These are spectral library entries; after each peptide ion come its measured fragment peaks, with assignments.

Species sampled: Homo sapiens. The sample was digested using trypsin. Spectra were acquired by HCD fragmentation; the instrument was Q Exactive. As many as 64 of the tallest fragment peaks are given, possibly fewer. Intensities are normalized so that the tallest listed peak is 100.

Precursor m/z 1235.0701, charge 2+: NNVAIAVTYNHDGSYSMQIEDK
101.060 : 5
113.060 : 14
119.070 : 4
129.054 : 20
129.102 : 8 [y1-H2O]
130.086 : 3 [y1-NH3]
131.070 : 43
136.075 : 5 [Imm-Y]
138.055 : 3
147.101 : 15
147.113 : 5 [y1]
149.080 : 39
161.116 : 4
169.085 : 4
175.096 : 4
184.070 : 4
187.096 : 8
204.086 : 3
205.106 : 14
212.066 : 7 [b2-NH3]
223.117 : 20
229.092 : 43 [b2]
262.139 : 12 [y2]
279.143 : 9
297.154 : 10
328.161 : 54 [b3]
353.180 : 6 [int. QIE-H2O]
354.177 : 5
371.192 : 6 [int. QIE]
373.173 : 10 [y3-H2O]
382.170 : 10 [b4-NH3]
391.182 : 7 [y3]
391.237 : 5
399.197 : 37 [b4]
453.207 : 4
470.234 : 4
495.258 : 7 [b5-NH3]
504.264 : 11 [y4]
512.281 : 10 [b5]
549.264 : 4
566.293 : 8 [b6-NH3]
583.317 : 13 [b6]
587.359 : 16
615.292 : 3 [y5-NH3]
682.383 : 4 [b7]
763.363 : 5 [y6]
782.416 : 7
783.435 : 4 [b8]
807.443 : 6
850.397 : 6 [y7]
1031.554 : 6
1049.568 : 100
1157.506 : 9 [y10]
1197.570 : 4
1272.534 : 6 [y11]
1409.607 : 5 [y12]
1523.617 : 4
1524.638 : 5
1686.699 : 7 [y14]
1787.728 : 13 [y15]
1886.818 : 4 [y16]
1957.841 : 6 [y17]
1958.833 : 8 [y17 isotope]
1959.863 : 4
Est. probability: 99%

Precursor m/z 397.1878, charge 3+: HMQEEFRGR
101.071 : 3 [Imm-Q]
102.055 : 10 [Imm-E]
104.053 : 14 [Imm-M]
105.066 : 3
110.071 : 100 [Imm-H]
112.087 : 6 [Imm-R-NH3]
115.087 : 3
116.070 : 1
120.081 : 9 [Imm-F]
127.086 : 2
129.102 : 44
130.086 : 7
136.075 : 3
138.066 : 2
141.066 : 2
147.113 : 8
148.086 : 2
149.075 : 3
150.054 : 6
155.081 : 3
157.109 : 2 [y1-H2O]
175.118 : 6 [y1]
178.050 : 3
180.076 : 2
183.149 : 5
187.143 : 3
193.108 : 16
198.086 : 2
211.144 : 2
213.065 : 2
216.098 : 3
225.170 : 2
226.154 : 2
232.140 : 6 [y2]
241.083 : 2
241.111 : 3 [a2]
257.196 : 1
260.105 : 3 [int. MQ]
268.158 : 2 [y4 2+]
269.105 : 8 [b2]
270.191 : 4
275.207 : 4
371.214 : 2 [y3-NH3]
371.237 : 1
379.155 : 4 [b3-H2O]
379.207 : 4
399.235 : 6
416.262 : 3
422.212 : 2
438.234 : 2
461.229 : 1 [y7 2+]
485.346 : 5
518.291 : 5
525.265 : 2
526.207 : 2 [b4]
526.750 : 7 [y8 2+]
536.256 : 2
550.297 : 10
576.277 : 3
604.313 : 2
647.329 : 2 [y5-NH3]
655.248 : 2 [b5]
776.363 : 4 [y6-NH3]
904.430 : 1 [y7-NH3]
Est. probability: 99%